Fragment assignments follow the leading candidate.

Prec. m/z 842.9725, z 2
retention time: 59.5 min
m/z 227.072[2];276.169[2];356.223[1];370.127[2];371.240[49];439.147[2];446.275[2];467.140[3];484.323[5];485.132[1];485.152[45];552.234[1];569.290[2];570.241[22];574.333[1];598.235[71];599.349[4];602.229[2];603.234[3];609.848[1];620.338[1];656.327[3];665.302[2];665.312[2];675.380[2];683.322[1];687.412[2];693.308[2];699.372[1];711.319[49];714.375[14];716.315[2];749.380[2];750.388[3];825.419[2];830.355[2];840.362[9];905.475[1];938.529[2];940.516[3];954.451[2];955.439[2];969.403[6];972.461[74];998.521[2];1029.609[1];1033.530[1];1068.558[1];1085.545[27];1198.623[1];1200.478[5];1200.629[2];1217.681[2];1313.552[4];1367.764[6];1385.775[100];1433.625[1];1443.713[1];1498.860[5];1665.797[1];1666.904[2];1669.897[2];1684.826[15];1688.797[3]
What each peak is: 276.17 = y2 +TR, 446.28 = y4 +GI, 574.33 = y5 +Q, 687.41 = y6 +L, 1029.61 = y9 +TQI, 1217.68 = y11 +TS, 1385.78 = y13 +PA, 1498.86 = y14 +I, 569.29 = b6, 656.33 = b7 +S, 998.52 = b10 +TQI, 371.24 = y3-H2O, 1367.76 = y13-H2O
Peptide: DAIPATSTQILQGITR
Match confidence: 90%
Also possible: nothing close
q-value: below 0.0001

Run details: enzyme=trypsin. Acquisition was done on timsTOF Pro.